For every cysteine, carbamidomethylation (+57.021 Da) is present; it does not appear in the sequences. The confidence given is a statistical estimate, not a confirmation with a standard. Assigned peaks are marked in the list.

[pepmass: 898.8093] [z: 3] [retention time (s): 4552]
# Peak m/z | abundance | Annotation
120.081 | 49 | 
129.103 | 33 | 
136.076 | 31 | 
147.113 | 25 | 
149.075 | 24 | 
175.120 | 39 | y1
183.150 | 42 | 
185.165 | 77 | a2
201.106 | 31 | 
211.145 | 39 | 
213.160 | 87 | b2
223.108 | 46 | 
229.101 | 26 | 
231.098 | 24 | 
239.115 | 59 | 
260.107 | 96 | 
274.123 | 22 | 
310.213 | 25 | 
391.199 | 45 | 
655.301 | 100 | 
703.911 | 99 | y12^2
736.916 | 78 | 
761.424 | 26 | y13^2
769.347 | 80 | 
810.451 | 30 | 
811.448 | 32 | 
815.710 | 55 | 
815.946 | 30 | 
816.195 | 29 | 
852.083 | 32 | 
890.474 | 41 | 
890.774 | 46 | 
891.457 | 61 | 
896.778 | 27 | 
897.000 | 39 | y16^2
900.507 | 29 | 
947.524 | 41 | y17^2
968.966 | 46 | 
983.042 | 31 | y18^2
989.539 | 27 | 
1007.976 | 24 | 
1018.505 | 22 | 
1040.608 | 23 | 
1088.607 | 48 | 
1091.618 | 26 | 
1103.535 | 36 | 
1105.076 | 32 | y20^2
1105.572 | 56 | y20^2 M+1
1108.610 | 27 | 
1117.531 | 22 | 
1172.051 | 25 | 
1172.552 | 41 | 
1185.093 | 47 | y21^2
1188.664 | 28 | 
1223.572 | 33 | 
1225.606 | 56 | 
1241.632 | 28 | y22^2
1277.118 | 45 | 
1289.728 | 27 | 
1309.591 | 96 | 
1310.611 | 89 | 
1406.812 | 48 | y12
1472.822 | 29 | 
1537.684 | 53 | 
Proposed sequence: VLLCDEATSALDPQTTQSILHLIR (confidence 90%)
PTMs: only the fixed ones
Molecular formula: C116H196N32O39S
Calculated mass: 2693.4058 Da
Precursor error: +0.1 ppm
Matched intensity: 24%
Backbone bonds with an ion: 9 of 23
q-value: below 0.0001
Order not shown by the fragments: V1-L2, D5-E6, S9-L11, P13-I23

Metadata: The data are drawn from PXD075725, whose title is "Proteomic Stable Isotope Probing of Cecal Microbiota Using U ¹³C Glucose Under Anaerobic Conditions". Sample conditions: organism: mouse cecal microbiota; treatment: 100% U-13C glucose labelling; medium: deoxygenated M9 medium with 0.3 g/L sodium thioglycolate; setting: anaerobic incubation. Enzyme used for proteolysis: trypsin. Precursors were fragmented using HCD; instrument: Orbitrap Fusion Lumos.